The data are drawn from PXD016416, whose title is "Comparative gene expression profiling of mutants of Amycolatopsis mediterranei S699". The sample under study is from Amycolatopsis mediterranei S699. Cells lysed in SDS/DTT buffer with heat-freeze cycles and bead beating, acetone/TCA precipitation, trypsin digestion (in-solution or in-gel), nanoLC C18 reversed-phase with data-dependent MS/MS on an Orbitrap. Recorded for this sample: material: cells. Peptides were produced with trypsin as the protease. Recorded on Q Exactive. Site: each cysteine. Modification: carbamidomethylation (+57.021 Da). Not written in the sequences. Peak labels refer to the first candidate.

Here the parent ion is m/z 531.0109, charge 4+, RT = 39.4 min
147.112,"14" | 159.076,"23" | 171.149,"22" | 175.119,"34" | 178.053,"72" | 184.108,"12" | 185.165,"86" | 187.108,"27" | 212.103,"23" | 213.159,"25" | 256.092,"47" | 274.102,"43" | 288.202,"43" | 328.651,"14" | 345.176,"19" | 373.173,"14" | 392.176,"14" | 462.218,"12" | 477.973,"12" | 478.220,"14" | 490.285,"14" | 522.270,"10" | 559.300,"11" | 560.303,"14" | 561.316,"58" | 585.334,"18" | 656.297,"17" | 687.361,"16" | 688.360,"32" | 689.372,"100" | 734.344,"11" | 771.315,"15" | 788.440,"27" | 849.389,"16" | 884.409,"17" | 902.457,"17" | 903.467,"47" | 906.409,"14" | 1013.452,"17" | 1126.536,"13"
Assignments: 185.17 (a2); 213.16 (b2); 656.30 (y6); 1013.45 (y9); 884.41 (y8); 849.39 (y15++); 147.11 (y1); 328.65 (y6++); 478.22 (y17++++ isotope); 906.41 (y16++); 1126.54 (y10); 462.22 (y4); 477.97 (y17++++); 734.34 (y13++)
Putative peptide: LVPNTEFGHLEIDGHDAEK
Match confidence: 0.99
Error: -1.4 ppm | Matched intensity: 27% | Bond coverage: 10 of 18 | Species: Amycolatopsis mediterranei